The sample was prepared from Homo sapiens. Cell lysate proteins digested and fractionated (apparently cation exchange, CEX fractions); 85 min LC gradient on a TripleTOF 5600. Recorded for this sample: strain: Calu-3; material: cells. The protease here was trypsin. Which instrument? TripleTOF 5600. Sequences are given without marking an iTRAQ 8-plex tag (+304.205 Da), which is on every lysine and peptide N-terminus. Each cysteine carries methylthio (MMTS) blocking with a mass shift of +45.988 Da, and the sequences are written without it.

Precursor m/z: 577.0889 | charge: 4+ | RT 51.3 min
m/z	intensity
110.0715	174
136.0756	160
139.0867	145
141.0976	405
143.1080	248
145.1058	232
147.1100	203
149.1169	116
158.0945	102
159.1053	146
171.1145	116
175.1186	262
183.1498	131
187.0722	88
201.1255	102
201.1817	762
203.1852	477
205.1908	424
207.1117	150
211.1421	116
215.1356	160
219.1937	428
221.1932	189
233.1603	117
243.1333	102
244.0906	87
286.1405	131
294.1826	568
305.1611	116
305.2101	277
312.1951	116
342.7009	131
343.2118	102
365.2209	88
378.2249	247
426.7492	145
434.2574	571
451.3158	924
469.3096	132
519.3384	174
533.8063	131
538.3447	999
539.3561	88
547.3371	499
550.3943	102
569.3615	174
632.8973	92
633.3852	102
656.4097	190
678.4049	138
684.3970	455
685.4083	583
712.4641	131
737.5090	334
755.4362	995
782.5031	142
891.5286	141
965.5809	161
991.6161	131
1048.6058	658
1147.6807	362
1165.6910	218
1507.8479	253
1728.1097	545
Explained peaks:
451.3158  y1
538.3447  y2
685.4083  y3
343.2118  y3++
434.2574  b1
547.3371  b2
684.3970  b3
342.7009  b3++
755.4362  b4
378.2249  b4++
426.7492  b5++
965.5809  b6
533.8063  b7++
1165.6910  b8
1507.8479  b12
1048.6058  b7-H2O
1147.6807  b8-H2O
519.3384  a2
656.4097  a3
171.1145  int VA
183.1498  int PL-CO
187.0722  int AD
211.1421  int PL
244.0906  int ADG
286.1405  int VAD
110.0715  Imm-H
305.2101  whole tag
Likeliest peptide: ELHAPLTVVADGLFSK
Confidence: 99%
PTMs: only the fixed ones; Elemental formula: C92[13C]14H173N25[15N]2O29; Monoisotopic mass: 2304.3303 Da; Precursor error: -1.6 ppm; Protein: Squalene monooxygenase (SQLE, Q14534); Stretches of unproven order: V9-G12